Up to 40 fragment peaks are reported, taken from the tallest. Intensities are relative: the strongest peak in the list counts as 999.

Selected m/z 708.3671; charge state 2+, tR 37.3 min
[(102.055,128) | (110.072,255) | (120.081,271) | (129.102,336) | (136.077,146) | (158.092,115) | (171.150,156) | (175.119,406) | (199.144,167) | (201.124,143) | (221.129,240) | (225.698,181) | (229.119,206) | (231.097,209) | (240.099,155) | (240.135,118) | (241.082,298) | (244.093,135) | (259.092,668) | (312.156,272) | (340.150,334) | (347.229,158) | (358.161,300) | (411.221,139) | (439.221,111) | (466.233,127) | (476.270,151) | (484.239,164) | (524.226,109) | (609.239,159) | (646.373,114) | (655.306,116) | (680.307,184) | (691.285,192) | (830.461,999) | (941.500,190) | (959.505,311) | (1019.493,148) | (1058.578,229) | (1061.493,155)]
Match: EEVVEPSAVELSK
How sure: 99%
Chemical formula: C61H102N14O24; Observed mass: 1414.720 Da
Fragment assignments:
a1 102.055
y1-H2O 129.102
internal VV-CO 171.150
internal VV 199.144
internal LS 201.124
internal EV 229.119
a2 231.097
b2-H2O 241.082
b2 259.092
b3-H2O 340.150
y3 347.229
b3 358.161
b4-H2O 439.221
y4 476.270
internal PSAVE 484.239
y6 646.373
y8 830.461
y9-H2O 941.500
y9 959.505
y10 1058.578

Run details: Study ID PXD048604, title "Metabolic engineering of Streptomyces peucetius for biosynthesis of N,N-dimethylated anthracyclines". Origin (species): Streptomyces peucetius subsp. caesius. The peptides come from proteins digested with trypsin. Acquisition details: instrument Q Exactive HF, fragmentation HCD.